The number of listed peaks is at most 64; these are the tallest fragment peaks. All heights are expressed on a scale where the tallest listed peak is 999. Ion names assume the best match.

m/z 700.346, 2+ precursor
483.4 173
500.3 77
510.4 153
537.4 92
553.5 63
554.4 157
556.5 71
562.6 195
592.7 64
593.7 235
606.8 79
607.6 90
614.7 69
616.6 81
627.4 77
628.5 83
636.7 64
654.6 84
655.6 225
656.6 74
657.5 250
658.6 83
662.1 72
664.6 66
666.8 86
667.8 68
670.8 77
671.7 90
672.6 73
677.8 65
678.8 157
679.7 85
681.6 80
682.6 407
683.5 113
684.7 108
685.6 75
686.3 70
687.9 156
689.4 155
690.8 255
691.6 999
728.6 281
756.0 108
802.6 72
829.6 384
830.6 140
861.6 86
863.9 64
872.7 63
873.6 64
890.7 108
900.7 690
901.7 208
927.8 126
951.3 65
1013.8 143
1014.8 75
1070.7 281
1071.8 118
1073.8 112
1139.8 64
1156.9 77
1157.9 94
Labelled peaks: 483.4 (b6-NH3) | 500.3 (b6) | 510.4 (y4) | 553.5 (b7-H2O) | 554.4 (b7-NH3) | 636.7 (y12^2) | 654.6 (b8-H2O) | 655.6 (b8-NH3) | 656.6 (b8-NH3 13C) | 657.5 (y5) | 658.6 (y5 13C) | 691.6 (prec-H2O^2) | 728.6 (y6) | 829.6 (y7) | 830.6 (y7 13C) | 872.7 (b10-H2O) | 873.6 (b10-NH3) | 890.7 (b10) | 900.7 (y8) | 901.7 (y8 13C) | 1013.8 (y9) | 1014.8 (y9 13C) | 1070.7 (y10) | 1071.8 (y10 13C) | 1139.8 (y11-H2O) | 1157.9 (y11)
Best candidate: AGNSGLATAFFTDK (confidence 0.99)
Monoisotopic mass: 1398.6779 Da | Share of listed intensity explained: 55% | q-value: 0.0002 | Neutral mass: 1398.677 Da | Order not fixed by the main ion series: A1-G2, F11-K14

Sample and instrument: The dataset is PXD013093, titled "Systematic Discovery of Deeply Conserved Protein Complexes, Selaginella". The analysed material came from Selaginella moellendorffii. The sample: run type: fraction series; material: green tissue; extract: native protein extract, size exclusion chromatography; fraction: SEC fraction 05. The protein sample was treated with trypsin for digestion. Which instrument? Orbitrap Fusion Lumos. MS2 resolution: low (0.5 m/z tolerance).